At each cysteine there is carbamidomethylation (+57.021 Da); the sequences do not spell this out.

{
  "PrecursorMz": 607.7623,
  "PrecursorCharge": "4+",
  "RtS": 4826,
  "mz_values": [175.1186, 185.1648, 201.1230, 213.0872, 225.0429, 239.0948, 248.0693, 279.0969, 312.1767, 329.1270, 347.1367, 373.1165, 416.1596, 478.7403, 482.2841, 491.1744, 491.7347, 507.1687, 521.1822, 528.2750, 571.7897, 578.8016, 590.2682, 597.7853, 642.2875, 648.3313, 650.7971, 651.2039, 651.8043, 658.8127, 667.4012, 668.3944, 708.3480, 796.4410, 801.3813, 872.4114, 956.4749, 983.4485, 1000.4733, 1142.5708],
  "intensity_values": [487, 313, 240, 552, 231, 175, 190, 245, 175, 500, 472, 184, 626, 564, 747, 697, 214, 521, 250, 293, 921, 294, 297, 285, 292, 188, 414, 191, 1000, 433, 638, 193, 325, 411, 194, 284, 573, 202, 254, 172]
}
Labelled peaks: 651.8043 = y11^2; 571.7897 = y10^2; 482.2841 = y4; 667.4012 = y6; 956.4749 = y8; 478.7403 = y8^2; 507.1687 = b4; 329.1270 = b3-H2O; 175.1186 = y1; 347.1367 = b3; 796.4410 = y7; 708.3480 = y12^2; 528.2750 = y9^2; 279.0969 = int(DY); 248.0693 = b2; 312.1767 = y2; 1142.5708 = y10
Proposed sequence: CSVCP(ox)DYDLCSVCEGKGLHR (confidence 35%) / other (confidence 65%)

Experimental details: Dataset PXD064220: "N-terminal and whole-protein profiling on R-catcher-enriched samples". organism=Homo sapiens. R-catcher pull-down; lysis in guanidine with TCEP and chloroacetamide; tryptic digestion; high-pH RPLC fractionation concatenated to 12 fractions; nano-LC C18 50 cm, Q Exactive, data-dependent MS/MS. Digestion enzyme: trypsin. MS2 spectra: HCD, acquired on Q Exactive.